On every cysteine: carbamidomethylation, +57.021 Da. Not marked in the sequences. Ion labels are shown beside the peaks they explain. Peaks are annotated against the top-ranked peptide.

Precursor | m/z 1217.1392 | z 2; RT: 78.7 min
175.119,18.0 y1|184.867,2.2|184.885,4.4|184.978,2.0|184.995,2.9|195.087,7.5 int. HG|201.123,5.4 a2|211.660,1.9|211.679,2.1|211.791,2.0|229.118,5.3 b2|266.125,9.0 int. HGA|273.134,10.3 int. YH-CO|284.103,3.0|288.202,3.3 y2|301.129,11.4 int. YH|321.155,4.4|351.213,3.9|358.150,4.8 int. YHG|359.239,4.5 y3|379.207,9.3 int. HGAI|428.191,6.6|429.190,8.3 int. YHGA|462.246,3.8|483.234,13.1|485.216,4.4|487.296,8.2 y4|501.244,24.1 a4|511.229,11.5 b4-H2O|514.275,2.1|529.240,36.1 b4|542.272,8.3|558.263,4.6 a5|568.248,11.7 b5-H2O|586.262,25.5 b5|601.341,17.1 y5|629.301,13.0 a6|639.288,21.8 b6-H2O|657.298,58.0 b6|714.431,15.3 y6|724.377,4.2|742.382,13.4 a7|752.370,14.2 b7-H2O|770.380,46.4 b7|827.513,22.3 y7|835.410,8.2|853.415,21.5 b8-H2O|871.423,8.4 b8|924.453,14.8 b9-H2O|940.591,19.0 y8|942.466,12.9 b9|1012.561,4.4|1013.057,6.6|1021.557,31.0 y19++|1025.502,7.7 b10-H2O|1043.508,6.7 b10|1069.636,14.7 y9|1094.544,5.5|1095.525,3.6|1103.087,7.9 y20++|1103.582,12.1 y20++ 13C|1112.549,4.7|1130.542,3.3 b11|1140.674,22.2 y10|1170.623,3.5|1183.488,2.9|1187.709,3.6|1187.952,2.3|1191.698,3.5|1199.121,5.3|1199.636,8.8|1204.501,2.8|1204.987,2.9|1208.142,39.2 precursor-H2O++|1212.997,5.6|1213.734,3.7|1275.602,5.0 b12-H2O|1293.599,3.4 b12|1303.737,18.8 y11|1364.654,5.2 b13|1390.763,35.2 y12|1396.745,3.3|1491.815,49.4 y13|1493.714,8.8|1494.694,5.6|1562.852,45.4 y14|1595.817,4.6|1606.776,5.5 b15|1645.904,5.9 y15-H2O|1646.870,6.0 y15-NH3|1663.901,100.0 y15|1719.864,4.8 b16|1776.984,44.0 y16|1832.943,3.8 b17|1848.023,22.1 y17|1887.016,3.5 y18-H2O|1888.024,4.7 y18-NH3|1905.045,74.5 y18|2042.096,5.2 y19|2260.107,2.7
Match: EVYHGAITATSYAEILLNQAIR
Chance of being right: 0.99
Modifications: none; Calculated mass: 2432.2700 Da; Share of listed intensity explained: 86%; Backbone bonds with an ion: 20 of 21; Measured neutral mass: 2432.264 Da; Order not shown by the fragments: E1-V2

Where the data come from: Taxonomy: Moorella thermoacetica ATCC 39073. Sample conditions: strain: ATCC 39073; material: spores; treatment: sporulation at 55 °C; medium: meat liver agar; extract: total spore protein extract. The enzyme used for digestion was trypsin. The fragmentation method was HCD, and the measurements were made on Exactive Plus.